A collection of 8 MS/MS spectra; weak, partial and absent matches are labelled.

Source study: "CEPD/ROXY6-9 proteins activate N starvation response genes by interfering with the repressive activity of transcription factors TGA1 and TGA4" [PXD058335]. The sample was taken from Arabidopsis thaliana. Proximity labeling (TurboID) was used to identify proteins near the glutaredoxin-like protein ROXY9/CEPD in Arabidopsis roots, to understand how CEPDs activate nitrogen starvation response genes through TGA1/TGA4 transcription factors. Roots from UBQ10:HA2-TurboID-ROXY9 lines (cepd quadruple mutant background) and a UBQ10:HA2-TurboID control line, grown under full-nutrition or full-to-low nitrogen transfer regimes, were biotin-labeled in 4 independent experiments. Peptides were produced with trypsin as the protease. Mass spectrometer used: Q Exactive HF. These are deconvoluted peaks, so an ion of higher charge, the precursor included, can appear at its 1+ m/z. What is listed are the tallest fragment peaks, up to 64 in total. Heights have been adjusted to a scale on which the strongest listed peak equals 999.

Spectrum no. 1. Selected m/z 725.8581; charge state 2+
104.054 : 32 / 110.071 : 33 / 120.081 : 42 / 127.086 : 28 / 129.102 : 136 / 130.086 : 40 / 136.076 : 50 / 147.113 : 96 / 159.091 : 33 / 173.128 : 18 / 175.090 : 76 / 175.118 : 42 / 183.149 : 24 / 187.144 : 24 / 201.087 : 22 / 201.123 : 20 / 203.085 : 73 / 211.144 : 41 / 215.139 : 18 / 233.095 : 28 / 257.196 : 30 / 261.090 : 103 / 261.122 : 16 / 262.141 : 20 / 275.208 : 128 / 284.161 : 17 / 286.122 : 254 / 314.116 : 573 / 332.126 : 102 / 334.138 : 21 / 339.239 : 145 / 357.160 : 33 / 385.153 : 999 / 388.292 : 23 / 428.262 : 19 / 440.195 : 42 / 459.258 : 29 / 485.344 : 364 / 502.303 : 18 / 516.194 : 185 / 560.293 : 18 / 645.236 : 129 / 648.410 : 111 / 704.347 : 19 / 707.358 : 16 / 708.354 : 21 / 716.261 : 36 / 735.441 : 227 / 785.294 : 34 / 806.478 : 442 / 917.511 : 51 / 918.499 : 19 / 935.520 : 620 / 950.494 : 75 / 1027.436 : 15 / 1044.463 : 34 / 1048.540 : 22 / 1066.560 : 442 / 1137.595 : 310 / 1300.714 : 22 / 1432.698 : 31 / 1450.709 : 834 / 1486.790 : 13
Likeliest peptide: C[Pyro-carbamidomethyl]GIAMEASYPIKK (confidence 0.70)
Annotation: 104.054 M immonium, 129.102 y1-H2O, 130.086 y1-NH3, 136.076 Y immonium, 147.113 y1, 175.090 internal AM-CO, 183.149 internal PI-CO, 201.087 internal EA, 203.085 internal AM, 211.144 internal PI, 233.095 internal ME-CO, 257.196 y2-H2O, 261.090 internal ME, 261.122 internal YP, 275.208 y2, 286.122 a3, 314.116 b3, 332.126 internal AME, 339.239 internal PIK, 357.160 a4, 385.153 b4, 388.292 y3, 459.258 y8-H2O 2+, 485.344 y4, 502.303 internal YPIK, 516.194 b5, 560.293 y10-H2O 2+, 645.236 b6, 648.410 y5, 735.441 y6, 785.294 b8-H2O, 806.478 y7, 917.511 y8-H2O, 918.499 y8-NH3, 935.520 y8, 1048.540 y9-H2O, 1066.560 y9, 1137.595 y10, 1450.709 parent

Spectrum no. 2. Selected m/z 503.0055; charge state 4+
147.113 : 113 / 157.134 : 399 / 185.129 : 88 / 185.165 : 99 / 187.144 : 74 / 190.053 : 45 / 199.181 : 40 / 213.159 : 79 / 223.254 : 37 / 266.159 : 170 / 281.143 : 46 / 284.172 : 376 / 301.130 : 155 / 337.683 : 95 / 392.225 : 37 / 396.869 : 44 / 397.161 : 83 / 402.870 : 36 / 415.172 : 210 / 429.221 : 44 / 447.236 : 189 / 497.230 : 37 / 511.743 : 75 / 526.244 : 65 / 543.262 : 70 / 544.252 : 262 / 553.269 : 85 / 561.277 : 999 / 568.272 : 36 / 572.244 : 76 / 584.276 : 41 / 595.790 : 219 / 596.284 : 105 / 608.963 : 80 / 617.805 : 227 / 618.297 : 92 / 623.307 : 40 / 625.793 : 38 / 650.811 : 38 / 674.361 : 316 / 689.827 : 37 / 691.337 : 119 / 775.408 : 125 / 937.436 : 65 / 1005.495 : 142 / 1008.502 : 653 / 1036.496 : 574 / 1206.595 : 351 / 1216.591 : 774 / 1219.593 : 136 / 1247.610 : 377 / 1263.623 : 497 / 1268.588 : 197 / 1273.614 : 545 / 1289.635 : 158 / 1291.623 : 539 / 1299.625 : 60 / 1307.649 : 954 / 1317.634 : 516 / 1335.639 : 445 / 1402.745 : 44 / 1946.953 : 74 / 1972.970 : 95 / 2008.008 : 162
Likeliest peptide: unassigned

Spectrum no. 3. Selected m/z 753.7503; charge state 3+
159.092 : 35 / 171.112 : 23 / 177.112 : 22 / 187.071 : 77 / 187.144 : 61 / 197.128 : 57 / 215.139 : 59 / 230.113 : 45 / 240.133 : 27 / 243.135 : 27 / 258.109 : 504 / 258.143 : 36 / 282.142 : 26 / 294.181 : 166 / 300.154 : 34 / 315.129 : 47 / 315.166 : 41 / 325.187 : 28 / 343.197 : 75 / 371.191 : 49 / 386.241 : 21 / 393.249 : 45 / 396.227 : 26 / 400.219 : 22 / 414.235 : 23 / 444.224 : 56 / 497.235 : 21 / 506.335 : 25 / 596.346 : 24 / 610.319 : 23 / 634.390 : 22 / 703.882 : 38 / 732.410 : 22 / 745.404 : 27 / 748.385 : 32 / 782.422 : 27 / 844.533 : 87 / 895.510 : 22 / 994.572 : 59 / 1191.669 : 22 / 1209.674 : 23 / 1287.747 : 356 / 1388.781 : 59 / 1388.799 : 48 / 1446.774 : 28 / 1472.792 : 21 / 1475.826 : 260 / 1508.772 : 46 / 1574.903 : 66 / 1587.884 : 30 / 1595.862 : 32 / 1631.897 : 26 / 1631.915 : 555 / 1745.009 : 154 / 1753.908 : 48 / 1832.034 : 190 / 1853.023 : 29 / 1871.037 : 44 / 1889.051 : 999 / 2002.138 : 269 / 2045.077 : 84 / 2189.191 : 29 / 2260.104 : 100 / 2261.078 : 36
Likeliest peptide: AGEIGSIGVSTPW[Dioxidation]KPIQLVFK (confidence 0.90)
Annotation: 159.092 W immonium, 171.112 internal IG, 187.071 internal GE, 197.128 y3 2+, 215.139 internal EI-CO, 230.113 a3, 240.133 internal IGS-H2O, 243.135 internal EI, 258.109 b3, 258.143 internal IGS, 294.181 y2, 300.154 internal GEI, 315.166 internal GSIG, 343.197 a4, 371.191 b4, 393.249 y3, 444.224 internal PW[Dioxidation]K, 497.235 b6-H2O, 506.335 y4, 610.319 b7-H2O, 634.390 y5, 782.422 internal PW[Dioxidation]KPIQ, 844.533 y7, 1287.747 y10, 1388.799 y11, 1475.826 y12, 1574.903 y13, 1631.915 y14, 1745.009 y15, 1753.908 b17, 1832.034 y16, 1871.037 y17-H2O, 1889.051 y17, 2002.138 y18

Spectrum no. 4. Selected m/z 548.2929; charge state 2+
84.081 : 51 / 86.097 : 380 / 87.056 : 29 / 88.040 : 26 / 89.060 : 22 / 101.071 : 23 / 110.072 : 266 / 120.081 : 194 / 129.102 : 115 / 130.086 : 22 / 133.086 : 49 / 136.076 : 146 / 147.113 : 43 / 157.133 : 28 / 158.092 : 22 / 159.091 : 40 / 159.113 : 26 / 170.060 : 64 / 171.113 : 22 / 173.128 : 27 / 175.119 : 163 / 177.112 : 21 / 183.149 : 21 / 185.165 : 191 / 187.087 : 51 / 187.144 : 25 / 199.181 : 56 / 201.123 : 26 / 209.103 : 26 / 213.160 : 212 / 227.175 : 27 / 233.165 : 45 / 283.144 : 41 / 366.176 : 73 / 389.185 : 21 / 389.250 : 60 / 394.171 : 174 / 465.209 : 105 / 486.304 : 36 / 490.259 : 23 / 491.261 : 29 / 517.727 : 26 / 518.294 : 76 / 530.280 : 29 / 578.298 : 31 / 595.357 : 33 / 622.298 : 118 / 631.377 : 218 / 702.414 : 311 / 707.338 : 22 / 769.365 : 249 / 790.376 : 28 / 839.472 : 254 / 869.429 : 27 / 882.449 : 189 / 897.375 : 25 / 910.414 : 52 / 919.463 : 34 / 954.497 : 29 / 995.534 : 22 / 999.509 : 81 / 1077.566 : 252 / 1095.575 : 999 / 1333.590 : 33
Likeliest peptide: [Formyl]-IDHALETIR (confidence 0.85)
Annotation: 86.097 L/I immonium, 88.040 D immonium, 110.072 H immonium, 158.092 y1-NH3, 175.119 y1, 366.176 a3, 389.250 y3, 394.171 b3, 465.209 b4, 518.294 y4, 578.298 b5, 631.377 y5, 702.414 y6, 707.338 b6, 790.376 b7-H2O, 839.472 y7, 954.497 y8, 1095.575 parent

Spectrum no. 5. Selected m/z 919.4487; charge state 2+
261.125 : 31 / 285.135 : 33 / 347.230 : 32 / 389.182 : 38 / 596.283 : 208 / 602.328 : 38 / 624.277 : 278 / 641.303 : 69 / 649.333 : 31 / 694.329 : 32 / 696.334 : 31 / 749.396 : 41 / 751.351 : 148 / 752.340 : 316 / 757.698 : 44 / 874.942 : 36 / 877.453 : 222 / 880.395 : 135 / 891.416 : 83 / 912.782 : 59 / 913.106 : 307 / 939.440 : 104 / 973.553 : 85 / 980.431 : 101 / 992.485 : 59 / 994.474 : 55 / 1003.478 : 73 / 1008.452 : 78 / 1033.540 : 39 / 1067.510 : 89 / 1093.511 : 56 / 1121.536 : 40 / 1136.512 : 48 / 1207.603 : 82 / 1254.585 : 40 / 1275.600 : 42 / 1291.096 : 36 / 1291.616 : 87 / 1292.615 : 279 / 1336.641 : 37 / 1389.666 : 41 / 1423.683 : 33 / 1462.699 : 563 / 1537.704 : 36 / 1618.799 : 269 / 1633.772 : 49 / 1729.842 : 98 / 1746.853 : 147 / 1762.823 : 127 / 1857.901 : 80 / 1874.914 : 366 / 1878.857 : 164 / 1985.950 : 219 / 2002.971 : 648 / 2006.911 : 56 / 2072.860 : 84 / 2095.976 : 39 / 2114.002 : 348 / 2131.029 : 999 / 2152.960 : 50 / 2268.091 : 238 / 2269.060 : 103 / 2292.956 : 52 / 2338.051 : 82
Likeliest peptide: NEIM[Oxidation]KIIC[Carbamidomethyl]AEMGKER (confidence 0.15); else LM[Oxidation]LQ[Deamidated]ELLSADGSSTAER (confidence 0.10); else LM[Oxidation]LQELLSADGSSTAER with an M+1 precursor (confidence 0.10)
Annotation (top candidate): 980.431 y8, 1093.511 y9

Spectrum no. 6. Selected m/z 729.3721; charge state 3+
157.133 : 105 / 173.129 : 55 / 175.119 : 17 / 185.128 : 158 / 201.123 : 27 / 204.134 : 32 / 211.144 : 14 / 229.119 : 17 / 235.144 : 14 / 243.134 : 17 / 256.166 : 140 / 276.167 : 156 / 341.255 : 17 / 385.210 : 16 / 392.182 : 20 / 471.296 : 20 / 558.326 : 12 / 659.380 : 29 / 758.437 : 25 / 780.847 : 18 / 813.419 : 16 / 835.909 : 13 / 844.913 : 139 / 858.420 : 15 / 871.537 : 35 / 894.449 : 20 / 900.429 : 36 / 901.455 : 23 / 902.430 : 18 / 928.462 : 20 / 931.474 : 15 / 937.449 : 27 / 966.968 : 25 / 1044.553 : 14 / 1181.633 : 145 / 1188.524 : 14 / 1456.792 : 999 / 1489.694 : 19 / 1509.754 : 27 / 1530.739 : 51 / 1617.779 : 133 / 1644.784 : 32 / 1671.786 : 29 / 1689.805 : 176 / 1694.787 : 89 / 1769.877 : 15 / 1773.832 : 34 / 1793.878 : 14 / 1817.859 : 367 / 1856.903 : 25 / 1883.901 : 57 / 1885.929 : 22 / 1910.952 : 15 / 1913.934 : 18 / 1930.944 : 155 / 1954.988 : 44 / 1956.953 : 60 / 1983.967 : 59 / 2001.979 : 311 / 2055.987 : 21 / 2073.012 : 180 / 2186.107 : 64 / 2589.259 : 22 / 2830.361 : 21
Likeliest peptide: unassigned

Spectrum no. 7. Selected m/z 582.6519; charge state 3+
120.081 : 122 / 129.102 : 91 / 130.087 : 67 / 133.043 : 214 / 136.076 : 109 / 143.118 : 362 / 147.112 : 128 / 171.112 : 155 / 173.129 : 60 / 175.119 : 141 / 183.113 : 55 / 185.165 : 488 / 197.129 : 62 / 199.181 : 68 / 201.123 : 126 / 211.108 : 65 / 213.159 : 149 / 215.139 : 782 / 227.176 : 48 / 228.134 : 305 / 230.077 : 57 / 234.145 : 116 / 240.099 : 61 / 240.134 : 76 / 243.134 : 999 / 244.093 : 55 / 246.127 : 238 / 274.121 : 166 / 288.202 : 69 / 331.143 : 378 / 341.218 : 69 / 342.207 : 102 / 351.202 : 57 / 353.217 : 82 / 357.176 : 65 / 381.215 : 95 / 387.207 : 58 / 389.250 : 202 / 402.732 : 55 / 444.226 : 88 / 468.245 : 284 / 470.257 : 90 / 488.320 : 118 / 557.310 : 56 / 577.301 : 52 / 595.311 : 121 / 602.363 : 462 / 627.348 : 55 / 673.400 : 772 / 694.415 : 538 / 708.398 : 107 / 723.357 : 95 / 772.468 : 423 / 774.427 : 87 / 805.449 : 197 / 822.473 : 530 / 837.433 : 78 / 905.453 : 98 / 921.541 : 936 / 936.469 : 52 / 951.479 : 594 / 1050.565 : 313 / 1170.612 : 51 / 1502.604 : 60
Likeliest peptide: GIC[Carbamidomethyl]ILSGNGTVANVTLR with an M+1 precursor (confidence 0.50); else GIC[Carbamidomethyl]ILSGN[Deamidated]GTVANVTLR (confidence 0.50)
Annotation (top candidate): 133.043 C(cam) immonium, 143.118 a2, 171.112 b2, 175.119 y1, 288.202 y2, 331.143 b3, 387.207 internal IC[Carbamidomethyl]I, 389.250 y3, 444.226 b4, 488.320 y4, 557.310 b5, 602.363 y5, 673.400 y6, 772.468 y7, 1170.612 y12-H2O

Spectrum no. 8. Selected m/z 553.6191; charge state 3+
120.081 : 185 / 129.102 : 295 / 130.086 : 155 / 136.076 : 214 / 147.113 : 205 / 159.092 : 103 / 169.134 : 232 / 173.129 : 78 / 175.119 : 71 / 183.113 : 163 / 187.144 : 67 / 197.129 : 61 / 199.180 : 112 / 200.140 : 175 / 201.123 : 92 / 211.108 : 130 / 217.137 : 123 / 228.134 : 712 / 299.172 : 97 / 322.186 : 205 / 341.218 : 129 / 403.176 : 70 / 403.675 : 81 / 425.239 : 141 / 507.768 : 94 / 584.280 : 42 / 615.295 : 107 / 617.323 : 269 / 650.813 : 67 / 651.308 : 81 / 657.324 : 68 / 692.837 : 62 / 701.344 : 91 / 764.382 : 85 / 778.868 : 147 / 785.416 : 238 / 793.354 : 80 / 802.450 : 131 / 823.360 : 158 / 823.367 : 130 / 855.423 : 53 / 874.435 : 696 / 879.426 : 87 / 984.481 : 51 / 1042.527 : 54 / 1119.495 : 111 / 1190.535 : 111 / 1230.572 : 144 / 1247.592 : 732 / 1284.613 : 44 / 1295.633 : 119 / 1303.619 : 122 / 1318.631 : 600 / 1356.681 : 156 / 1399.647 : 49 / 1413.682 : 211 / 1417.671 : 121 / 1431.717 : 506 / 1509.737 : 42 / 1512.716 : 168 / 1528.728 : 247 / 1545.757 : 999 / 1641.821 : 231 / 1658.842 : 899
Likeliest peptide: INIAPVLDPAPSSAQK with a calcium ion in place of two protons (+37.947 Da); the site is not settled (confidence 0.40)
Annotation: 129.102 y1-H2O, 130.086 y1-NH3, 147.113 y1, 169.134 internal PV-CO, 197.129 internal PV, 200.140 a2, 211.108 b2-NH3, 228.134 b2, 299.172 internal NIA, 341.218 b3, 615.295 y12-H2O 2+, 617.323 y6, 650.813 y13-H2O 2+, 651.308 y13-NH3 2+, 764.382 y15-H2O 2+, 785.416 y8, 874.435 b8, 1042.527 b10, 1230.572 y12-NH3, 1247.592 y12, 1295.633 b13-H2O, 1318.631 y13, 1431.717 y14, 1528.728 y15-NH3, 1545.757 y15, 1658.842 parent